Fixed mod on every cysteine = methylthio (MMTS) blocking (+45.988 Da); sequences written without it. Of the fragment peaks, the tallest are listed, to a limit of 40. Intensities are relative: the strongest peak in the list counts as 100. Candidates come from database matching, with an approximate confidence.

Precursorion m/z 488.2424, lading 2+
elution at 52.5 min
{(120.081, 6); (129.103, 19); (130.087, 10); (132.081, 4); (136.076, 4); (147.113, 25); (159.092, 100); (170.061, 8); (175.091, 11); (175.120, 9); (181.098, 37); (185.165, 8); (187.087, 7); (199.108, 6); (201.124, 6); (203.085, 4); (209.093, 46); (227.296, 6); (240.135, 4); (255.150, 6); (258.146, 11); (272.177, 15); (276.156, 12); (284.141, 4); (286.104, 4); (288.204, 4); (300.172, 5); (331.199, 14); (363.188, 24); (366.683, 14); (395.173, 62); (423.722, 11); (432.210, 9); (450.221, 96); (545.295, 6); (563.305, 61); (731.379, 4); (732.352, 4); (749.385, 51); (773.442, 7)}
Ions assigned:
y1-H2O 129.103
y1-NH3 130.087
y1 147.113
W immonium 159.092
a2 199.108
int LS 201.124
b2-H2O 209.093
y2-H2O 258.146
int WL-CO 272.177
y2 276.156
int PW 284.141
int WL 300.172
y3 363.188
y6-NH3++ 366.683
b3-H2O 395.173
y7++ 423.722
y4-H2O 432.210
y4 450.221
y5-H2O 545.295
y5 563.305
y6-H2O 731.379
y6-NH3 732.352
y6 749.385
First choice: EPWLSSEK
Reliability: 99%
Modified residues: none | Calculated mass: 974.4709 Da | Precursor error: -0.7 ppm | Matched intensity: 81% | Neutral mass: 974.470 Da

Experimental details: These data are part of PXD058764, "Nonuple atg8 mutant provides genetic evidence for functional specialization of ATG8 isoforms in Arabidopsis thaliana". Sample organism: Arabidopsis thaliana. Sample details: strain: Col-0; material: seedlings, 7-day-old; extract: streptavidin pull-down of biotinylated proteins, on-bead trypsin digest. The proteins had been digested by trypsin. MS/MS on Orbitrap Exploris 480, fragmentation by HCD.